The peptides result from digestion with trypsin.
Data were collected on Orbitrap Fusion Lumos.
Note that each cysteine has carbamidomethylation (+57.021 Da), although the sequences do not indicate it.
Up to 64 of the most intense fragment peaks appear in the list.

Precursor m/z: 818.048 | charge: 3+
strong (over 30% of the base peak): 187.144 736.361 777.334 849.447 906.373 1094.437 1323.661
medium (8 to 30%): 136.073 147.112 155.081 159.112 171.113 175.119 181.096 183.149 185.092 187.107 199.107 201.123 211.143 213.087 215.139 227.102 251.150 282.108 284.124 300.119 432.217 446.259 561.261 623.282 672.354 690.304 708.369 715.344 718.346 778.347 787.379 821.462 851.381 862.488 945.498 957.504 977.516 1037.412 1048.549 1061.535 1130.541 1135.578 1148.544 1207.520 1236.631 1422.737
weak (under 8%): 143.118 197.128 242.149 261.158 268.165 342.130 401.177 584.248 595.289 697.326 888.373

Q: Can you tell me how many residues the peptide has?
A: 22 residues in total.

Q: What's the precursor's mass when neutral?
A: Neutral mass = 3 × (m/z − 1.00728) = 2451.122 Da.

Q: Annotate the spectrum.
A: 175.119 is y(1) | 432.217 is y(3) | 561.261 is y(4) | 690.304 is y(5) | 777.334 is y(6) | 906.373 is y(7) | 1037.412 is y(8) | 1094.437 is y(9) | 1207.520 is y(10) | 211.143 is b(2) | 268.165 is b(3) | 736.361 is b(7) | 849.447 is b(8) | 1061.535 is b(10) | 1148.544 is b(11) | 888.373 is y(7)-H2O | 718.346 is b(7)-H2O | 1130.541 is b(11)-H2O | 183.149 is a(2) | 708.369 is a(7) | 143.118 is internal IG-CO | 155.081 is internal PG | 171.113 is internal IG | 185.092 is internal SP | 213.087 is internal PD | 261.158 is internal FL | 282.108 is internal PDS-H2O | 300.119 is internal PDS | 623.282 is internal PGYTGF | 136.073 is imm. Y

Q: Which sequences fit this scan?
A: LPGYTGFLPDSPIGMESEEQER (99%)
Another precursor seems to contribute: TIVSTSADGAIFLWR (2+, m/z 818.94): 215.139 is b(2) | 862.488 is y(7) | 977.516 is y(8) | 1048.549 is y(9) | 1135.578 is y(10) | 1236.631 is y(11) | 1323.661 is y(12) | 1422.737 is y(13)